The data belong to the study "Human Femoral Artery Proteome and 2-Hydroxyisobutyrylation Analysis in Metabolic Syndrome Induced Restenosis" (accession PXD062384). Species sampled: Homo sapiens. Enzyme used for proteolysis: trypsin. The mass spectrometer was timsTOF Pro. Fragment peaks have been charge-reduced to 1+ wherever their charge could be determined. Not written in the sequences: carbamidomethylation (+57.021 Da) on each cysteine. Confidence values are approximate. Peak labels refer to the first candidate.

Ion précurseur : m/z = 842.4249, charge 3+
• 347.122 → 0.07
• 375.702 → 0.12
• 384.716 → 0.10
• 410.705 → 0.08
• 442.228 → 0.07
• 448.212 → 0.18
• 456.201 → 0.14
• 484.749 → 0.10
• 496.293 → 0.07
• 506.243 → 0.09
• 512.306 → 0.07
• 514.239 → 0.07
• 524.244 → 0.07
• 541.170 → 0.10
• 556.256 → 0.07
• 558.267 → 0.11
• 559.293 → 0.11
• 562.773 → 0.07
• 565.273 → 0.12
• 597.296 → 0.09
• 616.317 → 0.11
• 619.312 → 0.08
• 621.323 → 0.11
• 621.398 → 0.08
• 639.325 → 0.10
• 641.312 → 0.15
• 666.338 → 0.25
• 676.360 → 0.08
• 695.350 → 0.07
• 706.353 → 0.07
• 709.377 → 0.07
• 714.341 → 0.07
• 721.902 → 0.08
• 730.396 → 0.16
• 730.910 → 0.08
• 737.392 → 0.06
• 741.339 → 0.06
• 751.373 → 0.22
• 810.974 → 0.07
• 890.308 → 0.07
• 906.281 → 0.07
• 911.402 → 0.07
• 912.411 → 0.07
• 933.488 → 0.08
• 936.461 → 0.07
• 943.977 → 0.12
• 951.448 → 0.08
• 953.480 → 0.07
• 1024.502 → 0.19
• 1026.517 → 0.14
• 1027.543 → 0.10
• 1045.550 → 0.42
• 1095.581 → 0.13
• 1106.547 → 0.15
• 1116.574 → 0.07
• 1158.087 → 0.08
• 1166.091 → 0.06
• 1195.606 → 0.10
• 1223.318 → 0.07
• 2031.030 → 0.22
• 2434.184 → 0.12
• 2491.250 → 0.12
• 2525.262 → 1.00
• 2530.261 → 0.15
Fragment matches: 597.296 = y_4+, 1045.550 = y_8+, 1116.574 = y_9+ +A, 666.338 = y_11++ +SQ, 1166.091 = y_20++, 524.244 = b_5+, 751.373 = b_7+ +LN, 911.402 = b_8+ +C, 456.201 = b_8++, 1024.502 = b_9+ +L, 641.312 = b_12++ +VAS, 1027.543 = y_8-H2O+, 936.461 = y_16-NH3++, 506.243 = b_5-H2O+, 619.312 = b_6-H2O+, 1106.547 = b_10-NH3+, 2525.262 = precursor+, 912.411 = b_8+ isotope
Rank 1: GHTLDLNCLVASQAPHTITWYK, fairly high, 90%
Modifications: only the fixed ones
Monoisotopic mass: 2524.2533 Da
Intensity explained: 43%
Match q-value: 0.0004
Protein's organism: Homo sapiens
Termini: one end was not made by the enzyme